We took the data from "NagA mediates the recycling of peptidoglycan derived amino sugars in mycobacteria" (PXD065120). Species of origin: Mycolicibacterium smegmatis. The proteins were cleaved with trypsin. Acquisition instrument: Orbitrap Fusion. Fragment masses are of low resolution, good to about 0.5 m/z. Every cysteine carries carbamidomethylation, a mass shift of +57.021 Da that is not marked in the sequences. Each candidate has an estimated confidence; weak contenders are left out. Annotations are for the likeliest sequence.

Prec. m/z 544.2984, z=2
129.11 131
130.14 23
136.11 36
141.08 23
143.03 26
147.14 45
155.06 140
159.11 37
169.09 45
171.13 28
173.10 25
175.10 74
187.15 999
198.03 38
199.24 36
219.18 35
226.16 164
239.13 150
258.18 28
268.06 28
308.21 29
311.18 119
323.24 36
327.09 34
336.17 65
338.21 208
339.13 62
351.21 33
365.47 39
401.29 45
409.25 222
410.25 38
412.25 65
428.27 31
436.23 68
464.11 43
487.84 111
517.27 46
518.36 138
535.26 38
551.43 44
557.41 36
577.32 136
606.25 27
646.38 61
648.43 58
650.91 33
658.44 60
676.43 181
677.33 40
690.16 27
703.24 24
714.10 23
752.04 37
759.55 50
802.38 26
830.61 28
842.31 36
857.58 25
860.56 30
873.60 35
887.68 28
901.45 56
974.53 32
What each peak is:
y2+	187.15
y3+	258.18
y5+	412.25
b2+	239.13
b3+	338.21
b4+	409.25
b6+	577.32
b7+	676.43
b9+	830.61
b10+	901.45
y2-H2O+	169.09
b7-H2O+	658.44
a7+	648.43
b4+ 13C	410.25
b7+ 13C	677.33
Ranked matches:
1. THVAPAVPGAPA - very high
Molecular formula: C49H78N14O14 | Monoisotopic mass: 1086.5822 Da | Error: +0.0 ppm | Explained intensity: 49% | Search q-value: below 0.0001 | From protein: Ribose-5-phosphate isomerase B (MSMEI_4566, I7FQK1) | Protein positions: 148-159 | Organism: Mycolicibacterium smegmatis | Precursor neutral mass: 1086.582 Da | Order taken from the database: T1-H2, P5-A6, P8-G9, P11-A12